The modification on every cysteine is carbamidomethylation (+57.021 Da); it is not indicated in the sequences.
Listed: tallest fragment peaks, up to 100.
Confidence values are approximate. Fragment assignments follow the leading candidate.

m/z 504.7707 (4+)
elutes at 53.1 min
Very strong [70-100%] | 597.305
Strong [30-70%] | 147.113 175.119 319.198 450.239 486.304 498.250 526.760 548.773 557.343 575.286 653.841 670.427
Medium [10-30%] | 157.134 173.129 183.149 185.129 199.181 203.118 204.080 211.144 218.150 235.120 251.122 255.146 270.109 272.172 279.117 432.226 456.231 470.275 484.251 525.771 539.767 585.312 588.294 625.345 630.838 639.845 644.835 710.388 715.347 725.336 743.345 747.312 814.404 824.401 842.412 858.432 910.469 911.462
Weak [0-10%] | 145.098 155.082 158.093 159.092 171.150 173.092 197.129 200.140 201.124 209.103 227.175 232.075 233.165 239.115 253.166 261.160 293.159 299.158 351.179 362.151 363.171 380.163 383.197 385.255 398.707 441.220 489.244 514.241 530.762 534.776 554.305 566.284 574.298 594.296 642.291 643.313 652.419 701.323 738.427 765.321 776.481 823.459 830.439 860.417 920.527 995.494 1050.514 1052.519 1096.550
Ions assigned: 147.113 = y1 +K, 218.150 = y2 +A, 319.198 = y3 +T, 450.239 = y4 +M, 597.305 = y5 +F, 299.158 = y5(2+), 710.388 = y6 +I, 920.527 = y8 +PI, 470.275 = b4, 858.432 = b8, 995.494 = b9 +H, 498.250 = b9(2+), 548.773 = b10(2+) +T, 653.841 = b12(2+) +PI, 200.140 = y2-H2O, 201.124 = y2-NH3, 432.226 = y4-H2O, 253.166 = b2-NH3, 489.244 = b9-H2O(2+), 539.767 = b10-H2O(2+), 588.294 = b11-H2O(2+), 644.835 = b12-H2O(2+), 830.439 = a8, 362.151 = int(FMT-H2O), 380.163 = int(FMT)
Matches:
  LRAEESTAHTPIIFMTAK, probability 0.99
Chemical formula: C89H146N24O27S
Precursor mass error: +1.3 ppm
Matched intensity: 38%
Cleavages seen: 10 of 17
Protein: Response regulator (MXAN_7364, Q1CVV1)
Location: 65-82
Organism: Myxococcus xanthus
Another precursor seems to contribute: AAAHYQTVLATLPR [z=3] - 175.119 = y1, 272.172 = y2, 351.179 = b4, 385.255 = y3, 486.304 = y4, 514.241 = b5, 557.343 = y5, 670.427 = y6, 743.345 = b7, 842.412 = b8

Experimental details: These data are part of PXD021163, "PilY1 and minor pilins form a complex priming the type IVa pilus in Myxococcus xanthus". Sample organism: Myxococcus xanthus DK 1622. Sample conditions: strain: DK1622 derivative. The digesting enzyme was trypsin. Mass spectrometer: Q Exactive.